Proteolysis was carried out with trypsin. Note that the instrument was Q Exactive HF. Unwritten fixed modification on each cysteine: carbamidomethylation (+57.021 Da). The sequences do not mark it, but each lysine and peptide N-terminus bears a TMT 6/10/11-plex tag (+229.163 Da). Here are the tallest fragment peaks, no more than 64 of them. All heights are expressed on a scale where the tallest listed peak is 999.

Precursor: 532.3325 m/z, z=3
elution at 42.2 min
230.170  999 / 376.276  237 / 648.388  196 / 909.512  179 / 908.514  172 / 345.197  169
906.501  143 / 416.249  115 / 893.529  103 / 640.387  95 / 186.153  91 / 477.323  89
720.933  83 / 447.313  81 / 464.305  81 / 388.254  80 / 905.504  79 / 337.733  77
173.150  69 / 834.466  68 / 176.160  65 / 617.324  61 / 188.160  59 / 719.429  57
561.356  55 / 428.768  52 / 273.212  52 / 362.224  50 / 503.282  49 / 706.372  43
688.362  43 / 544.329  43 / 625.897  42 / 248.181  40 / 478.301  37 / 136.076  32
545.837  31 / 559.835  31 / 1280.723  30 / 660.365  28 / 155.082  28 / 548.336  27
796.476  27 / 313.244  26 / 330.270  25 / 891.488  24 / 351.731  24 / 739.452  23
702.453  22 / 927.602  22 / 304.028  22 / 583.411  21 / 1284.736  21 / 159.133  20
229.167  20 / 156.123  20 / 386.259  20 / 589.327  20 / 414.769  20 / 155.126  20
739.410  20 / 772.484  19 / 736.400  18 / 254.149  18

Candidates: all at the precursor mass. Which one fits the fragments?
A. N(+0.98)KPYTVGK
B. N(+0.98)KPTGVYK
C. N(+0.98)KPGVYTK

Candidate C.

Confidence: near certain
Peak annotations: 230.17 [tag ion]; 376.28 [y(1)]; 345.20 [b(1)]; 893.53 [y(6)]; 640.39 [y(3)]; 477.32 [y(2)]; 428.77 [b(4)^2+]; 625.90 [y(7)^2+]; 478.30 [b(5)^2+]; 136.08 [imm Y]; 559.84 [b(6)^2+]; 796.48 [y(5)]; 351.73 [b(2)^2+]; 739.45 [y(4)]; 702.45 [b(2)]; 254.15 [internal-PGV]